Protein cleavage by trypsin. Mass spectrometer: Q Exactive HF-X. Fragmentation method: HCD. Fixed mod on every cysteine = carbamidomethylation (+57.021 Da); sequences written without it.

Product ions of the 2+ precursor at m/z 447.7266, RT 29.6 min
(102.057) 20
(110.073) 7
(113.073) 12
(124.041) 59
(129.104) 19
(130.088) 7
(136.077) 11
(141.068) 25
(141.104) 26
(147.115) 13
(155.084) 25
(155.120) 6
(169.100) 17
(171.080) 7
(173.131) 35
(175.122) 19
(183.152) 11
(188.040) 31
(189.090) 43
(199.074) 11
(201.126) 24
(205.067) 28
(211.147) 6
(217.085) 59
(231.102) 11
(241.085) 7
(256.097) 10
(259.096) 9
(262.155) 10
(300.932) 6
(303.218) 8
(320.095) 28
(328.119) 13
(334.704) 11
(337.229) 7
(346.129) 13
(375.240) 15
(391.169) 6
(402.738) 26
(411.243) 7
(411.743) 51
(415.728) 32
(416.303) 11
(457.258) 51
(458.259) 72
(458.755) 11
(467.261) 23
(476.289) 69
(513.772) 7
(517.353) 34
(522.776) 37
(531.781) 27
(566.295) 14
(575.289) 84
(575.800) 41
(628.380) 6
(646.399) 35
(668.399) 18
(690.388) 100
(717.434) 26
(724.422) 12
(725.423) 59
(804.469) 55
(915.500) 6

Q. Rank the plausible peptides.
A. GM[Oxidation]DVTLSR (confidence 99%)

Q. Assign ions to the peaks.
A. 175.122 [y1] | 262.155 [y2] | 375.240 [y3] | 476.289 [y4] | 690.388 [y6] | 205.067 [b2] | 320.095 [b3] | 141.068 [b2-CH4SO] | 256.097 [b3-CH4SO] | 415.728 [precursor-CH4SO^2]

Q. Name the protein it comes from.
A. Peptide chain release factor 3 (prfC, A0AAW9K0V8, Carnobacterium maltaromaticum), residues 328 to 335.

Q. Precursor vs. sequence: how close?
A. Since the calculated m/z is 447.7211, the error works out to +12.3 ppm.

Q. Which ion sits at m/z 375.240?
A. m/z 375.240, ion y3, the last 3 residues (LSR), charge 1+.